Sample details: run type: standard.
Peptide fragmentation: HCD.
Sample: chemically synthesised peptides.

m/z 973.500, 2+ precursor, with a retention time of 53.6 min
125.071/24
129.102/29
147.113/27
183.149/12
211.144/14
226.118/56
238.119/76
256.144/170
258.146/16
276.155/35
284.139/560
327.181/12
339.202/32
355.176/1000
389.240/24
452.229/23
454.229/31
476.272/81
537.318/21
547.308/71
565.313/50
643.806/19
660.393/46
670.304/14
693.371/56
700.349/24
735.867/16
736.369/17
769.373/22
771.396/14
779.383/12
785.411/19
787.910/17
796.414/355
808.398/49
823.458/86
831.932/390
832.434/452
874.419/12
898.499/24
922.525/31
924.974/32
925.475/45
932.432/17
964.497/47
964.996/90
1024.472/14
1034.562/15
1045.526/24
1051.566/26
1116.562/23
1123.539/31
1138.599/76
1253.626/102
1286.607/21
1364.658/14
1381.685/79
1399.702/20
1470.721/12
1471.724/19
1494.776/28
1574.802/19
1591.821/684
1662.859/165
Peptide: PWAPLQDSEVYLASLEK
Confidence: 99%
Molecular formula: C90H136N20O28 | Backbone bonds with an ion: 16 of 16 | Residues whose order the peaks leave open: none
Explained peaks:
129.10 → y1-H2O+
147.11 → y1+
183.15 → PL-CO internal
211.14 → PL internal
256.14 → a2+
258.15 → y2-H2O+
276.16 → y2+
284.14 → b2+
327.18 → a3+
339.20 → PLQ internal
355.18 → b3+
389.24 → y3+
452.23 → b4+
454.23 → PLQD internal
476.27 → y4+
537.32 → a5+
547.31 → y5+
565.31 → b5+
660.39 → y6+
670.30 → PLQDSE internal
693.37 → b6+
796.41 → y14++
808.40 → b7+
823.46 → y7+
831.93 → y15++
832.43 → y15++ 13C
922.53 → y8+
924.97 → y16++
925.48 → y16++ 13C
964.50 → p-H2O++
965.00 → p-H2O++ 13C
1024.47 → b9+
1051.57 → y9+
1123.54 → b10+
1138.60 → y10+
1253.63 → y11+
1286.61 → b11+
1364.66 → y12-NH3+
1381.69 → y12+
1470.72 → b13+
1471.72 → b13+ 13C
1494.78 → y13+
1574.80 → y14-NH3+
1591.82 → y14+
1662.86 → y15+